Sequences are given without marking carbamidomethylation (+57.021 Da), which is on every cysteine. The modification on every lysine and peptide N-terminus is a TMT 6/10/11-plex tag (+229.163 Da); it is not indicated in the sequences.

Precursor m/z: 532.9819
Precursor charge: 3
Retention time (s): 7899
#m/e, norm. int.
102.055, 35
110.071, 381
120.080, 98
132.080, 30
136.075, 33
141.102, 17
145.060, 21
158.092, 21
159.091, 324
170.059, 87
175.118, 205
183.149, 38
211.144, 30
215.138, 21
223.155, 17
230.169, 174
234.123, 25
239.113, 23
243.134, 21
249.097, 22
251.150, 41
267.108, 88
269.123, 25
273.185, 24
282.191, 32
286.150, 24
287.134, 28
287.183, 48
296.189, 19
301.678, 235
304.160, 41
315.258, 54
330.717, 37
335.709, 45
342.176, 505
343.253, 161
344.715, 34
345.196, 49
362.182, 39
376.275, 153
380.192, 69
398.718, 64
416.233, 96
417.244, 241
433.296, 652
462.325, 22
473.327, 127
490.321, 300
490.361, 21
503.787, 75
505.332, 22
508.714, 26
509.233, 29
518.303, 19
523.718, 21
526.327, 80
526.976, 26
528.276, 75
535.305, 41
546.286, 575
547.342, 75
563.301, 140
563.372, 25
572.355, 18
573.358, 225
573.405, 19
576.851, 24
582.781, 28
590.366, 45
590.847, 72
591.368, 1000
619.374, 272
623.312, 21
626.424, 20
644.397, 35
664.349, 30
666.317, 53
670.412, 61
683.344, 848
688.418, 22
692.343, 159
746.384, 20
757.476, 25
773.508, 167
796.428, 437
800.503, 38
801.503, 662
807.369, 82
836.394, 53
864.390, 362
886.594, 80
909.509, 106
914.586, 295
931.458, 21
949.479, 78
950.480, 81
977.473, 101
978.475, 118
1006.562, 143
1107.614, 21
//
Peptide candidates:
1) IFTPLLHEIER [firm]
PTMs: only the fixed ones
Formula: C72[13C]4H122N17[15N]O19
Calculated monoisotopic mass: 1595.9238 Da
Mass error: +0.0 ppm
Matched intensity: 66%
Cleavages seen: 10 of 10
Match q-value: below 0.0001
Protein match: Glucose-6-phosphate 1-dehydrogenase (G6PD, A0ABI7VT67)
Taxon: Felis catus
Stretches of unproven order: none
Labelled peaks: 175.118 (y1), 304.160 (y2), 417.244 (y3), 546.286 (y4), 683.344 (y5), 342.176 (y5^2), 796.428 (y6), 398.718 (y6^2), 909.509 (y7), 1006.562 (y8), 503.787 (y8^2), 1107.614 (y9), 343.253 (b1), 490.321 (b2), 591.368 (b3), 688.418 (b4), 801.503 (b5), 914.586 (b6), 526.327 (b7^2), 590.847 (b8^2), 158.092 (y1-NH3), 286.150 (y2-H2O), 287.134 (y2-NH3), 528.276 (y4-H2O), 666.317 (y5-NH3), 573.358 (b3-H2O), 670.412 (b4-H2O), 315.258 (a1), 462.325 (a2), 563.372 (a3), 773.508 (a5), 886.594 (a6), 526.976 (p-H2O^3), 183.149 (int. PL-CO), 211.144 (int. PL), 215.138 (int. EI-CO), 223.155 (int. LH-CO), 239.113 (int. HE-CO), 243.134 (int. EI), 249.097 (int. HE-H2O), 251.150 (int. LH), 267.108 (int. HE), 362.182 (int. LHE-H2O), 380.192 (int. LHE), 509.233 (int. HEIE), 102.055 (Imm-E), 110.071 (Imm-H), 120.080 (Imm-F), 230.169 (tag ion)

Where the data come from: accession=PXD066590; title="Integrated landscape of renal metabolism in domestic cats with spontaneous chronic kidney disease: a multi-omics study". The biological material was derived from Felis catus. The sample: material: kidney cortex. Proteolytic enzyme: trypsin. The instrument was Orbitrap Fusion Lumos.